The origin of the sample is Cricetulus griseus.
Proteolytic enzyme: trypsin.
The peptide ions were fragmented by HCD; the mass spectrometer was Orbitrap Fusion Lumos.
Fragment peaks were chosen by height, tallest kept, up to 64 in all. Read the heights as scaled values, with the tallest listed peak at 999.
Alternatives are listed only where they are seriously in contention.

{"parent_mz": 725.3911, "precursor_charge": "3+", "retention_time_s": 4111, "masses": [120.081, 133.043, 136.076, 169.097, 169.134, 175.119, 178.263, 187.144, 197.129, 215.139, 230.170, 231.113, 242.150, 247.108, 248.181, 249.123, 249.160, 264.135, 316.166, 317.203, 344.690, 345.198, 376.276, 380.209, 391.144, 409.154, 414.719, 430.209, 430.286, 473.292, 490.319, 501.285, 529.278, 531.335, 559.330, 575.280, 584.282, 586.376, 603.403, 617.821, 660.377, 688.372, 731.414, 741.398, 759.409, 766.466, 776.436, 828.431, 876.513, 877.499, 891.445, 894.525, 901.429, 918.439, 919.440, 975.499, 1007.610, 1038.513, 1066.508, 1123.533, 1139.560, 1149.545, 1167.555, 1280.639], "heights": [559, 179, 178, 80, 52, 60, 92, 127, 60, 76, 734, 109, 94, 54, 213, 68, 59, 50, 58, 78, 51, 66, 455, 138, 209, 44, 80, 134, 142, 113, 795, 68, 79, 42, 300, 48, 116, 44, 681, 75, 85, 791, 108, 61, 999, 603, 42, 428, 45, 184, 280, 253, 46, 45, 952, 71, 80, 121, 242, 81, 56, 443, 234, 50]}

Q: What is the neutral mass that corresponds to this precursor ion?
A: Taking the proton mass 1.00728 off the m/z and then multiplying by 3 gives 2173.151 Da.

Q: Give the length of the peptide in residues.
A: 14 residues.

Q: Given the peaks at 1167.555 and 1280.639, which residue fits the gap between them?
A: The residue matching the gap of 113.084 is leucine or isoleucine (L/I), residue mass 113.084.

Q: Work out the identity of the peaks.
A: 376.28 is y1, 490.32 is y2, 603.40 is y3, 766.47 is y4, 894.53 is y5, 1007.61 is y6, 317.20 is b1, 430.29 is b2, 559.33 is b3, 688.37 is b4, 759.41 is b5, 919.44 is b6, 1066.51 is b7, 1167.56 is b8, 1280.64 is b9, 473.29 is y2-NH3, 586.38 is y3-NH3, 877.50 is y5-NH3, 741.40 is b5-H2O, 901.43 is b6-H2O, 1149.55 is b8-H2O, 531.34 is a3, 660.38 is a4, 731.41 is a5, 891.45 is a6, 1038.51 is a7, 1139.56 is a8, 187.14 is internal TL-CO, 197.13 is internal TL-H2O, 215.14 is internal TL, 231.11 is internal FT-H2O, 242.15 is internal LQ, 249.12 is internal FT, 391.14 is internal C[Carbamidomethyl]FT-H2O, 409.15 is internal C[Carbamidomethyl]FT, 120.08 is immonium F, 133.04 is immonium C(cam), 136.08 is immonium Y, 230.17 is intact tag

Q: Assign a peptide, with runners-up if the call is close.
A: [TMT6plex]-SIEEAC[Carbamidomethyl]FTLQYLNK[TMT6plex] [0.99]

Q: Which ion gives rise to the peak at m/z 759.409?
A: Ion b5 is the peak at m/z 759.409: the first 5 residues (SIEEA), charge 1+.

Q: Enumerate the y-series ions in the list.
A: y1, y2, y3, y4, y5 and y6.